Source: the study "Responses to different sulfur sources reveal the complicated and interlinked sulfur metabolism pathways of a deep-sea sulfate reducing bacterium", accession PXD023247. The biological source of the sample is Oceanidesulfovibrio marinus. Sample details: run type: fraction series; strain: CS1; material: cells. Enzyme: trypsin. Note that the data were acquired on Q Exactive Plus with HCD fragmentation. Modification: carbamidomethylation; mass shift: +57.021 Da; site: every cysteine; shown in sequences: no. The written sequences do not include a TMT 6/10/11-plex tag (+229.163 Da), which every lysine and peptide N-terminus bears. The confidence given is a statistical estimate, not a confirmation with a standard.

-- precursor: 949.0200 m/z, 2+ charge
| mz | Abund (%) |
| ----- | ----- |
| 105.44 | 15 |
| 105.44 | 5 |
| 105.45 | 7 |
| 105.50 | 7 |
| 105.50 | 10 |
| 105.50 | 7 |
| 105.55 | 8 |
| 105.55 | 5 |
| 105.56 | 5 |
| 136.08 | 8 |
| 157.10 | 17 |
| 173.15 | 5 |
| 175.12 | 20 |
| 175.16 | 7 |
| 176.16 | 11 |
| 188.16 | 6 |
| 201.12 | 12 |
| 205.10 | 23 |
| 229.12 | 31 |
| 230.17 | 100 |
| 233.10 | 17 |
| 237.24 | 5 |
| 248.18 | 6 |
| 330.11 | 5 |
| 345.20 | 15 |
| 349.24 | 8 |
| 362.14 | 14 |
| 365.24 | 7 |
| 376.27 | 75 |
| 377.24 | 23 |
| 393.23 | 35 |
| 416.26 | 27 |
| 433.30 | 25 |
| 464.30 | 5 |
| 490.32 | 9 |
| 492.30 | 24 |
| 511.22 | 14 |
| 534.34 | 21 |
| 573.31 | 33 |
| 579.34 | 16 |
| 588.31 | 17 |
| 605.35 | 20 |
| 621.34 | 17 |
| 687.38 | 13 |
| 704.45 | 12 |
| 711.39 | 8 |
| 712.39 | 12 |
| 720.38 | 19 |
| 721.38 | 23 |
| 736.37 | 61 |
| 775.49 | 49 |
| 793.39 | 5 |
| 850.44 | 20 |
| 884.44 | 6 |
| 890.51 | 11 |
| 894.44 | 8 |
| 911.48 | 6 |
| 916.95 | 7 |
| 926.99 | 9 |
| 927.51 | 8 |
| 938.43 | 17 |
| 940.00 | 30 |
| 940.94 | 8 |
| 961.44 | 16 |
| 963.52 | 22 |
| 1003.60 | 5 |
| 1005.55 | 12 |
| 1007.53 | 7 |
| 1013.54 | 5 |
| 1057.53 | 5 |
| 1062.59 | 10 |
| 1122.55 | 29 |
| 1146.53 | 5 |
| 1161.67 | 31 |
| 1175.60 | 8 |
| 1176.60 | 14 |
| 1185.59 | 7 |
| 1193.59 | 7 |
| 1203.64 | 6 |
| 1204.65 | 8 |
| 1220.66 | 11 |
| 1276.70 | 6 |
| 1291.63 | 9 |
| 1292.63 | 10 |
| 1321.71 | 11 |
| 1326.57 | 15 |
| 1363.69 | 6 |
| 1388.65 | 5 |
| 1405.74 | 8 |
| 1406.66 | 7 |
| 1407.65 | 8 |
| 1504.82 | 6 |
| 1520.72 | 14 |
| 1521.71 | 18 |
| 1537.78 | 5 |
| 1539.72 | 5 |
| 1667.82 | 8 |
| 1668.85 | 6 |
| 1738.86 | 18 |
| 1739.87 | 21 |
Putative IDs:
* YVEDGTLDAGLTGK (0.99)
PTMs: only the fixed ones; Precursor mass error: +0.4 ppm; Intensity explained: 38%; Bond coverage: 12 of 13; Source protein: ATP phosphoribosyltransferase (hisG, A0A6P1ZJL5); Position in protein: 60-73; Species: Oceanidesulfovibrio marinus; Precursor neutral mass: 1896.025 Da
Peak labels:
136.08,Imm-Y
230.17,tag ion
365.24,a1+
376.27,y1+
393.23,b1+
433.30,y2+
464.30,a2+
492.30,b2+
534.34,y3+
621.34,b3+
704.45,y5+
736.37,b4+
775.49,y6+
793.39,b5+
890.51,y7+
894.44,b6+
1003.60,y8+
1122.55,b8+
1161.67,y10+
1193.59,b9+
1276.70,y11+
1363.69,b11+
1405.74,y12+
1504.82,y13+